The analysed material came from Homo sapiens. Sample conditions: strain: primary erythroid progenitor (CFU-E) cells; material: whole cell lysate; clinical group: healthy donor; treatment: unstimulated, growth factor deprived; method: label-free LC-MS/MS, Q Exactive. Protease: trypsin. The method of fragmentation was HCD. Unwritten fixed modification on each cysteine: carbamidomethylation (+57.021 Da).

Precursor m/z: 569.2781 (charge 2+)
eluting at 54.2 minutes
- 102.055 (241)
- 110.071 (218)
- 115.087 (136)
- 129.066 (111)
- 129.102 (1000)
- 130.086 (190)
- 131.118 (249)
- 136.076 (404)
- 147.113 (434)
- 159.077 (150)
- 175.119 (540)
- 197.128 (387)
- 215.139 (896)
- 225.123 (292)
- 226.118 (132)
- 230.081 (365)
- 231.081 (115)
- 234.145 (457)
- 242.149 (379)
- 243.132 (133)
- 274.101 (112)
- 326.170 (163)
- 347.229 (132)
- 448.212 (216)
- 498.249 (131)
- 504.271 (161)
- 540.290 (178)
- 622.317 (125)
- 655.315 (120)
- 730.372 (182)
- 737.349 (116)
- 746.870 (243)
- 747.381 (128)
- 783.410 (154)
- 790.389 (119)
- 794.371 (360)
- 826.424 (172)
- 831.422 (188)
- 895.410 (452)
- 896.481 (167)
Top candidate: ELTGDM[Oxidation]QLSK 99%
Elemental formula: C46H80N12O19S; Calculated monoisotopic mass: 1136.5383 Da; Precursor mass error: +2.9 ppm; Intensity explained: 60%; Species: Homo sapiens; Precursor neutral mass: 1136.542 Da; Stretches of unproven order: E1-L2, M6-Q7
Assigned peaks: 147.11 y1; 234.15 y2; 347.23 y3; 622.32 y5; 737.35 y6; 794.37 y7; 895.41 y8; 448.21 y8(2+); 243.13 b2; 129.10 y1-H2O; 130.09 y1-NH3; 730.37 y7-CH4SO; 831.42 y8-CH4SO; 225.12 b2-H2O; 326.17 b3-H2O; 102.06 a1; 215.14 a2; 159.08 internal TG; 242.15 internal QL; 274.10 internal TGD